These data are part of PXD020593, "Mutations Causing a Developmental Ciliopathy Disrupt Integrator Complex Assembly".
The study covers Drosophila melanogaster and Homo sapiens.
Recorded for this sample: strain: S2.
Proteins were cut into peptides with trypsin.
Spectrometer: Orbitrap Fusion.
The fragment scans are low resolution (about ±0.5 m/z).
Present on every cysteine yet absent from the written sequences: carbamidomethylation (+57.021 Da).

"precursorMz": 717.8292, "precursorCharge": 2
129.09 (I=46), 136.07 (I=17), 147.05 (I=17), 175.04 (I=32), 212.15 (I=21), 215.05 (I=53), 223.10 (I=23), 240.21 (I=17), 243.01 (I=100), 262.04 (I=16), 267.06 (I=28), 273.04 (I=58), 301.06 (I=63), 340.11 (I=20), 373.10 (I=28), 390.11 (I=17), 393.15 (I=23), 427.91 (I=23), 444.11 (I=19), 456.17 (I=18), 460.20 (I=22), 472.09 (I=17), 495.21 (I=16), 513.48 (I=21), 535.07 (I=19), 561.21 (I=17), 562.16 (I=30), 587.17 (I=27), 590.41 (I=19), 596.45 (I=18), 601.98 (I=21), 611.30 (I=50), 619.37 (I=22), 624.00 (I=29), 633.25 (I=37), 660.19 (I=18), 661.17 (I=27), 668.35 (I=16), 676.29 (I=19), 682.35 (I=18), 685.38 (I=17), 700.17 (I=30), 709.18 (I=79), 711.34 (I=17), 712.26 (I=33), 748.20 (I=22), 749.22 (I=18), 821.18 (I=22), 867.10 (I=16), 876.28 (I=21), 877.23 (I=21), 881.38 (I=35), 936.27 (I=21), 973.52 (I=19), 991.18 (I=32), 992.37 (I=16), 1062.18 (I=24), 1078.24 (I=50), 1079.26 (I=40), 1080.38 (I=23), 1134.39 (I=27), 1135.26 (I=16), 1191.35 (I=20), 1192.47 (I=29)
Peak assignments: [(147.05, "y1"), (373.10, "y3"), (444.11, "y4"), (661.17, "y6"), (821.18, "y7"), (1134.39, "y10"), (301.06, "b2"), (991.18, "b8"), (587.17, "y5-NH3"), (273.04, "a2"), (709.18, "prec-H2O++"), (136.07, "imm Y"), (992.37, "b8 isotope"), (1135.26, "y10 isotope")]
Proposed peptides:
1. HYTVLCGCAPEK	99%
Molecular formula: C61H95N17O19S2
Intensity explained: 26%
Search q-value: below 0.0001
Taxon: Drosophila melanogaster
Neutral mass: 1433.644 Da